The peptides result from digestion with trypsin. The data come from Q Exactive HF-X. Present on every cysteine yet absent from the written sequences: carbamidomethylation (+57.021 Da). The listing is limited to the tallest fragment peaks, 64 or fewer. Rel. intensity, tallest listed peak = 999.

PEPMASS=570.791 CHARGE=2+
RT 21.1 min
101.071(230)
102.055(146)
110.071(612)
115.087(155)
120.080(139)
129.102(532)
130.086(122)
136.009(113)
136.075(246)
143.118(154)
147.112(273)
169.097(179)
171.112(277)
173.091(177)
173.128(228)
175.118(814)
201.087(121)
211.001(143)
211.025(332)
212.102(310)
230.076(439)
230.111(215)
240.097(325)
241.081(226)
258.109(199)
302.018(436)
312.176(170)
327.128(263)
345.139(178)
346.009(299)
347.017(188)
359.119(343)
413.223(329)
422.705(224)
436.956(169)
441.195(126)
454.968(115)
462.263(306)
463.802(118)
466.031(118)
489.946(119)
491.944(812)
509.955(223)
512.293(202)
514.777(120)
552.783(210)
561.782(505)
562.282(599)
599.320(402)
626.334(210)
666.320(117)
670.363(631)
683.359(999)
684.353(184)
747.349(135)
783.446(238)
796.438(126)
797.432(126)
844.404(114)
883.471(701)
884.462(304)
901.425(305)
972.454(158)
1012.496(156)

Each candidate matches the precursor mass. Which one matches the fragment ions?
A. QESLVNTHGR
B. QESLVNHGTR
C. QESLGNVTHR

The answer is C, QESLGNVTHR.

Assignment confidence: 0.99
Peak identities: 175.118 [y1+], 312.176 [y2+], 413.223 [y3+], 512.293 [y4+], 626.334 [y5+], 683.359 [y6+], 796.438 [y7+], 883.471 [y8+], 258.109 [b2+], 345.139 [b3+], 240.097 [b2-H2O+], 241.081 [b2-NH3+], 327.128 [b3-H2O+], 441.195 [b4-NH3+], 101.071 [a1+], 230.111 [a2+], 561.782 [precursor-H2O++], 562.282 [precursor-NH3++], 143.118 [int LG-CO], 171.112 [int LG], 102.055 [imm. E], 110.071 [imm. H]